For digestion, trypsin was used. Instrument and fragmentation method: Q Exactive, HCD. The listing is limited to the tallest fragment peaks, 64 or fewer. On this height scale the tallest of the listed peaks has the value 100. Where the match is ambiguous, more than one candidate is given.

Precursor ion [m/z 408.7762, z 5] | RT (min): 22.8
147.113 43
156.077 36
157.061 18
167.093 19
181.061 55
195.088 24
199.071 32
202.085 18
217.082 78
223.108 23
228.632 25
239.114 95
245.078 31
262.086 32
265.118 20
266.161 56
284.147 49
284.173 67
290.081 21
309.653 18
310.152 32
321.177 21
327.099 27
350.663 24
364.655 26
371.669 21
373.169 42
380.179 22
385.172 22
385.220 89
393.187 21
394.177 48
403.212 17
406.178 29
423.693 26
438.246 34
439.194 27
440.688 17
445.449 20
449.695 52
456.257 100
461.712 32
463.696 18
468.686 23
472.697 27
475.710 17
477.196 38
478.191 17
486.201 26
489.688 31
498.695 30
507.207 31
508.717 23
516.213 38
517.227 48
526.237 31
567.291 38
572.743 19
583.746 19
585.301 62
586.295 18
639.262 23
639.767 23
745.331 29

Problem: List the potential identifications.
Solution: DEYERHNSYTC(cam)EATHK 0.99

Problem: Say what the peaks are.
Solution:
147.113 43 y_1
156.077 36 ?
157.061 18 ?
167.093 19 ?
181.061 55 ?
195.088 24 ?
199.071 32 ?
202.085 18 ?
217.082 78 a_2
223.108 23 ?
228.632 25 y_4++
239.114 95 internal-TH
245.078 31 b_2
262.086 32 internal-TC(cam)
265.118 20 internal-YT
266.161 56 y_2-H2O
284.147 49 y_5-H2O++
284.173 67 y_2
290.081 21 internal-C(cam)E
309.653 18 ?
310.152 32 internal-ATH
321.177 21 ?
327.099 27 ?
350.663 24 ?
364.655 26 y_6-NH3++
371.669 21 ?
373.169 42 y_6++
380.179 22 ?
385.172 22 ?
385.220 89 y_3
393.187 21 ?
394.177 48 ?
403.212 17 ?
406.178 29 ?
423.693 26 y_7++
438.246 34 y_4-H2O
439.194 27 internal-EATH
440.688 17 ?
445.449 20 ?
449.695 52 ?
456.257 100 y_4
461.712 32 ?
463.696 18 b_7-H2O++
468.686 23 ?
472.697 27 b_7++
475.710 17 ?
477.196 38 ?
478.191 17 ?
486.201 26 ?
489.688 31 ?
498.695 30 ?
507.207 31 b_8-H2O++
508.717 23 ?
516.213 38 b_8++
517.227 48 ?
526.237 31 ?
567.291 38 y_5-H2O
572.743 19 ?
583.746 19 ?
585.301 62 y_5
586.295 18 ?
639.262 23 b_10-H2O++
639.767 23 b_10-H2O++ isotope
745.331 29 y_6

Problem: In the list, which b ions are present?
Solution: b2, b7 and b8.

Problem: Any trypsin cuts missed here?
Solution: missed=1; after R5.

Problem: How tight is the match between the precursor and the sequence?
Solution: A theoretical m/z of 408.7761 puts the error at +0.3 ppm.

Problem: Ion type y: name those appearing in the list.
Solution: y1, y2, y3, y4, y5, y6 and y7.